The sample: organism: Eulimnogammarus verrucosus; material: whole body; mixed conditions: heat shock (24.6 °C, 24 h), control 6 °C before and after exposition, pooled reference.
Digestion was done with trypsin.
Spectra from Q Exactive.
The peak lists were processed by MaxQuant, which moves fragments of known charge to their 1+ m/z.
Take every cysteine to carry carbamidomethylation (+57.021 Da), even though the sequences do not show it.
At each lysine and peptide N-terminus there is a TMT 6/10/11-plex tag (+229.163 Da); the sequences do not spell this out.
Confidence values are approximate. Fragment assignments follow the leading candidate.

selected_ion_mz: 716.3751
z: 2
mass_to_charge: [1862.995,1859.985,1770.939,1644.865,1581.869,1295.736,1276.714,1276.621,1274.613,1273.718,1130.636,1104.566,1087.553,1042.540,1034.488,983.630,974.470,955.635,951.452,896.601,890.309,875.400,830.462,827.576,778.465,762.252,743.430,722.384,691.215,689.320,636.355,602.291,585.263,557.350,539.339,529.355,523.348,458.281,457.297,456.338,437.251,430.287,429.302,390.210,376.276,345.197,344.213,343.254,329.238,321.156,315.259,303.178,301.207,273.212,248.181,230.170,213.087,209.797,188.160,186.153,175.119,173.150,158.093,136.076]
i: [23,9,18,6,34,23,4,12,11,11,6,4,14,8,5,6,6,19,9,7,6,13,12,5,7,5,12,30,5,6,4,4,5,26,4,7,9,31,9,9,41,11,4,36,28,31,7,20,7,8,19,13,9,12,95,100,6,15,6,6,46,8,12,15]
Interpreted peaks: 175.119 -> y1 +R, 303.178 -> y2 +Q, 390.210 -> y3 +S, 602.291 -> y5 +PD, 689.320 -> y6 +S, 875.400 -> y7 +W, 974.470 -> y8 +V, 1087.553 -> y9 +L, 345.197 -> b1 +D, 458.281 -> b2 +L, 557.350 -> b3 +V, 743.430 -> b4 +W, 830.462 -> b5 +S, 1042.540 -> b7 +PD, 158.093 -> y1-NH3, 585.263 -> y5-NH3, 539.339 -> b3-H2O, 430.287 -> a2, 529.355 -> a3, 230.170 -> tag ion
Possible sequences:
  DLVWSPDSQR (firm, 99%)
PTMs: only the fixed ones
Chemical formula: C60[13C]4H99N16[15N]O20
Calculated monoisotopic mass: 1430.7357 Da
Mass error: -0.0 ppm
Intensity explained: 40%
Cleavages seen: 8 of 9
Precursor neutral mass: 1430.736 Da
Residues whose order the peaks leave open: P6-D7